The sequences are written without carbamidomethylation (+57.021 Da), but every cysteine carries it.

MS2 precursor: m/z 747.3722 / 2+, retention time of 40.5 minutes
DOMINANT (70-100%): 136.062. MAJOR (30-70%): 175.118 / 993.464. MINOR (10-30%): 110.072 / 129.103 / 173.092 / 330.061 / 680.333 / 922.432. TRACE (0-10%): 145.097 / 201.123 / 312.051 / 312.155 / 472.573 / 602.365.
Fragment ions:
- y1, 175.12
- y5, 680.33
- y7, 922.43
- y8, 993.46
- b2, 173.09
- a2, 145.10
- internal-SL, 201.12
Putative peptide: TAQSLANQYNIDR
Match confidence: high
Formula: C62H100N20O23
Matched intensity: 46%
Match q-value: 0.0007

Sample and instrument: Origin (species): Klebsiella pneumoniae. Phosphoproteomics of bacteria using a phosphopeptide enrichment protocol designed to identify over 1000 phosphopeptides from a single bacterial sample, used to define serine/threonine phosphorylation motifs. Sample details: extract: phosphopeptide enrichment. Enzymatic digestion was performed using trypsin. Mass spectrometer: TripleTOF 5600.